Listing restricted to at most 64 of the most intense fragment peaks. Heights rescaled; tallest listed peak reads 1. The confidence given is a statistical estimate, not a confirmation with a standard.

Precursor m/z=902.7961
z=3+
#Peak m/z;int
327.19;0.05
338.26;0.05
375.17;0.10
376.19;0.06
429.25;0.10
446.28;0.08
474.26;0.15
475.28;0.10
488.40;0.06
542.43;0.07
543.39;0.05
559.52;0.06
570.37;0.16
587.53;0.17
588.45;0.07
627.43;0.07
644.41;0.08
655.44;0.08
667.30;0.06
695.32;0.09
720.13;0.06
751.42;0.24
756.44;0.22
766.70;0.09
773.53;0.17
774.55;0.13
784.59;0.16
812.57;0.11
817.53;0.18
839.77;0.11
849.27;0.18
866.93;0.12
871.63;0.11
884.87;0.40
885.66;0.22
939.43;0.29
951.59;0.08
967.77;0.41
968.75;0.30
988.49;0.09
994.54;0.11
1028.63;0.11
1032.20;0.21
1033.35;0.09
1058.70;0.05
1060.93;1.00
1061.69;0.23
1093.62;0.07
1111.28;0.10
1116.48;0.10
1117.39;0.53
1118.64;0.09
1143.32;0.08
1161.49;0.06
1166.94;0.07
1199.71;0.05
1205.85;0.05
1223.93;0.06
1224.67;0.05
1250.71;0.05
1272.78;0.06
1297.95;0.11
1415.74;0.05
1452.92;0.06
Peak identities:
y18++	967.77
y19++ +E	1032.20
y20++ +G	1060.93
y21++ +L	1117.39
y22++ +V	1166.94
y23++ +N	1223.93
b3 +IFN	375.17
b4 +V	474.26
b5 +L	587.53
b6 +G	644.41
b7 +E	773.53
b11	1199.71
b5-NH3	570.37
b6-NH3	627.43
b7-NH3	756.44
b9-H2O	951.59
a5	559.52
b5 iso1	588.45
Peptide call: IFNVLGEPVDDLGPVDTGTTSPIH[Carbamidomethyl]R - very weak, 20% / IFNVLGEPVDDLGPVD[Carbamidomethyl]TGTTSPIHR - very weak, 10% / other - moderate, 70%
The peaks do not settle the modification site.

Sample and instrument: In terms of species, the sample is from Populus tremula x Populus alba. Sample conditions: strain: INRA 717-1B4; material: leaf; extract: chitin bead affinity pull-down, SDS-PAGE gel slice in-gel tryptic digest. Cleavage enzyme: trypsin. Recorded on LTQ Orbitrap Velos. The fragment scans are low resolution (about ±0.5 m/z).